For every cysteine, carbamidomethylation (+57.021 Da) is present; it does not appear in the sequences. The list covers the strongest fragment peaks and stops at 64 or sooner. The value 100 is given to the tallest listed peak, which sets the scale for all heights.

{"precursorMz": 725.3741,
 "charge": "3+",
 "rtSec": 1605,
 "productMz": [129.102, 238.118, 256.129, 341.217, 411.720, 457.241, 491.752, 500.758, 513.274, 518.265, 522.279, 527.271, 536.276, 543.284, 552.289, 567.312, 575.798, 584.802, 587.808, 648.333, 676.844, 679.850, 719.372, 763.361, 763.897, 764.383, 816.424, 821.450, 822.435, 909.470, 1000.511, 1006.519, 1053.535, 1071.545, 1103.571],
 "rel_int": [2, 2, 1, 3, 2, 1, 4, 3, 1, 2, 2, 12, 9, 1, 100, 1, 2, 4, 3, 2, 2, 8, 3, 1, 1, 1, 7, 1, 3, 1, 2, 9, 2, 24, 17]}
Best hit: YSKPTAPAPSAPPSPSAPEPPK
Confidence in the match: high, 90%
Other candidates: -
Formula: C99H152N24O31
Precursor mass error: -2.3 ppm
Intensity explained: 97%
Cleavages seen: 10 of 21
Neutral mass: 2173.100 Da
Stretches of unproven order: Y1-A6, P7-A8, P15-A17, P18-E19, P20-K22
Annotated peaks: {"y3": 341.217, "y5": 567.312, "y8": 822.435, "y8++": 411.720, "y9": 909.470, "y10": 1006.519, "y11": 1103.571, "y11++": 552.289, "y12++": 587.808, "y14++": 679.850, "y16++": 763.897, "b6": 648.333, "b8": 816.424, "b9++": 457.241, "b10": 1000.511, "b10++": 500.758, "b11": 1071.545, "b11++": 536.276, "b12++": 584.802, "b14++": 676.844, "y1-H2O": 129.102, "y11-H2O++": 543.284, "b10-H2O++": 491.752, "b11-H2O": 1053.535, "b11-H2O++": 527.271, "b12-H2O++": 575.798, "p-H2O+++": 719.372, "int APS-H2O": 238.118, "int APS": 256.129}

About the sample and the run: The sample: run type: standard. Peptides were fragmented with HCD. No biological sample was used; the peptides were synthesised.